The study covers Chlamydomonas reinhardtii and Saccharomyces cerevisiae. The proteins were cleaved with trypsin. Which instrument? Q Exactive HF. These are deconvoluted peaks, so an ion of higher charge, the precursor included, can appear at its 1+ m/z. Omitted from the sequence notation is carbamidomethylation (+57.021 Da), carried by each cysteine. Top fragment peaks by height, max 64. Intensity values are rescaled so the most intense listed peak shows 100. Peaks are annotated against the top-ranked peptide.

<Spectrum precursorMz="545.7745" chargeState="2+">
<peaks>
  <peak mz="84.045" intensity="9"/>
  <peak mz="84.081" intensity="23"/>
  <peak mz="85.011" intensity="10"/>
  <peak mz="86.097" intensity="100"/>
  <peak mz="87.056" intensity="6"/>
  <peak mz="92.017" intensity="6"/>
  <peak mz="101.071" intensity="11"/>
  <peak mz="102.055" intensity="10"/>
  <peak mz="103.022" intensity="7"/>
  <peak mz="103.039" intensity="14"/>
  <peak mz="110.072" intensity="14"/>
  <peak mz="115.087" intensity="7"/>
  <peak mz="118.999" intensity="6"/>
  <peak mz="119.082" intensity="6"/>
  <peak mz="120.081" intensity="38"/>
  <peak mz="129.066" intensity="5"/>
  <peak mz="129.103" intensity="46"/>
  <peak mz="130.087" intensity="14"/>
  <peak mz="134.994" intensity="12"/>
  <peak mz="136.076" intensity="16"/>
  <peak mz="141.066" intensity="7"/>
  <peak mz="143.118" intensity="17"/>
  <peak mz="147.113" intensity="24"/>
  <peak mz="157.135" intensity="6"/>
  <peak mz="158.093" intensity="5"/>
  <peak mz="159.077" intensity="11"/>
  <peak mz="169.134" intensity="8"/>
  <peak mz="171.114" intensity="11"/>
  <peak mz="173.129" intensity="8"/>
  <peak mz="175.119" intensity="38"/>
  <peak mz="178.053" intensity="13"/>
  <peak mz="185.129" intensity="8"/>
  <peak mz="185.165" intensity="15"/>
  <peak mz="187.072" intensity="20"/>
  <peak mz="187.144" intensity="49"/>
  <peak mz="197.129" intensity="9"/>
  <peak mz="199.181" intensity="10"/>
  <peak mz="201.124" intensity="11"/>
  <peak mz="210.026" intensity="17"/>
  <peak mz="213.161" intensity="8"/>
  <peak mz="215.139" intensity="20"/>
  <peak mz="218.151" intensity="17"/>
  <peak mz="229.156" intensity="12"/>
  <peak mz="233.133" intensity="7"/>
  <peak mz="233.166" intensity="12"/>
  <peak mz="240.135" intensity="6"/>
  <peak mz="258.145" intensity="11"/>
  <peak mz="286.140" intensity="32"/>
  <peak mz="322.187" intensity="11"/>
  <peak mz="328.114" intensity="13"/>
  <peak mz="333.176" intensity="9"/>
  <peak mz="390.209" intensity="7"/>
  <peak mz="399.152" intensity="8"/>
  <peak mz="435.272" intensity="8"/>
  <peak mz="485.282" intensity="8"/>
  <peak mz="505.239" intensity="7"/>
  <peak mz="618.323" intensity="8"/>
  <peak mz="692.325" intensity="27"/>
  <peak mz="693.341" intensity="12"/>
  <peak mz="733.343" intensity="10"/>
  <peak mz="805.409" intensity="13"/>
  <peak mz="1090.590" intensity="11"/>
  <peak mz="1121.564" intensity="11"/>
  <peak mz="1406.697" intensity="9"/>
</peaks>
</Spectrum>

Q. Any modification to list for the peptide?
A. The answer is no.

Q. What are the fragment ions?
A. 84.08 is K-NH3 immonium, 86.10 is L/I immonium, 120.08 is F immonium, 129.10 is y1-H2O, 130.09 is y1-NH3, 147.11 is y1, 159.08 is a2, 187.07 is b2, 201.12 is y2-NH3, 218.15 is y2, 258.15 is a3, 286.14 is b3, 328.11 is internal PDD, 333.18 is y3, 399.15 is internal PDDA, 692.33 is y6, 805.41 is y7

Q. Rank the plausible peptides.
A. ADVLFPDDAK - 99%